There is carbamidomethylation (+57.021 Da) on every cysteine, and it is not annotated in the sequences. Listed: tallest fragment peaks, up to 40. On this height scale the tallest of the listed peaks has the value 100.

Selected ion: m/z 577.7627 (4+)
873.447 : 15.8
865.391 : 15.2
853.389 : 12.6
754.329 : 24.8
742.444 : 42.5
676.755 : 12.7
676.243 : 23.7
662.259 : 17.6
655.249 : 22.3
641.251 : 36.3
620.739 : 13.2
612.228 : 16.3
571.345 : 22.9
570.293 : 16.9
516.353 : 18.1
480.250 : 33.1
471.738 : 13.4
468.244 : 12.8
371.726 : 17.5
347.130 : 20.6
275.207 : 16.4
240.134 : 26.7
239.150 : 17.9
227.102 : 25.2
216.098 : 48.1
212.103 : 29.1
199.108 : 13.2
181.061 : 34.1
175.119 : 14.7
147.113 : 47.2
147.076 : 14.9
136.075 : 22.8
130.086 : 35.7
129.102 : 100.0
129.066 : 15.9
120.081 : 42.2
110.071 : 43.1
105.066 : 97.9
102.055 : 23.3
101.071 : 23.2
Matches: {"SQPNLDTCAFHEQPELQKK plus a calcium ion in place of two protons (+37.947 Da), site not determined": "weak"}
Observed mass: 2307.022 Da
Explained peaks:
  101.071 Q immonium
  102.055 E immonium
  110.071 H immonium
  120.081 F immonium
  129.102 y1-H2O
  130.086 y1-NH3
  147.113 y1
  216.098 b2
  275.207 y2
  371.726 y6²⁺
  468.244 int(QPEL)
  516.353 y4
  655.249 b11²⁺
  742.444 y6

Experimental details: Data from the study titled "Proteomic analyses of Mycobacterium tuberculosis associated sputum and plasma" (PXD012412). Species listed for the study: Mycobacterium tuberculosis and Homo sapiens. The sample: extract: FASP tryptic digest. Protease used: trypsin. The mass spectrometer used was Q Exactive, with HCD as the fragmentation method.